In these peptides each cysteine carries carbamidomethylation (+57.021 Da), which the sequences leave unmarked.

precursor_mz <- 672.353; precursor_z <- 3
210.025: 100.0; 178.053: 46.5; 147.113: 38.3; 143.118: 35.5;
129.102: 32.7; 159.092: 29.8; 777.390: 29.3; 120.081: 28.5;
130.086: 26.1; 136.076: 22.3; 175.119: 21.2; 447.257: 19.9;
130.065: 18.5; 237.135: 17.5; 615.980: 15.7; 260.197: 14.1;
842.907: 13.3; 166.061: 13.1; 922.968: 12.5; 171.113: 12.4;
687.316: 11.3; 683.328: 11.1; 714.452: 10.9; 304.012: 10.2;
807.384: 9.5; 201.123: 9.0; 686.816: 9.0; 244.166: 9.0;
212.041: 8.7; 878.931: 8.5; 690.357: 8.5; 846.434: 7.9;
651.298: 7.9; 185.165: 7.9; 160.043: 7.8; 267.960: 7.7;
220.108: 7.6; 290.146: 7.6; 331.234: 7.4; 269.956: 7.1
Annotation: y1 +K 147.113; y2 +I 260.197; y3 +A 331.234; y7 714.452; y17++ 922.968; b2 +AV 171.113; b12++ 651.298; b13++ +A 686.816; b15++ +IQ 807.384; b16++ +A 842.907; y1-H2O 129.102; y1-NH3 130.086; a2 143.118; immonium F 120.081; b13++ iso1 687.316
Matches: {"AVGPHQFLGDQEAIQAAIK + a sodium ion in place of a proton (+21.982 Da) (site open)": "40%"}

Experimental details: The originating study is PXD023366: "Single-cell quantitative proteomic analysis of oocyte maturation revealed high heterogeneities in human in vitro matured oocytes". Species: Homo sapiens. Sample details: material: oocyte (single cell); time: germinal vesicle stage; treatment: none (immature). Digest: trypsin. Data were collected with HCD fragmentation on Q Exactive HF.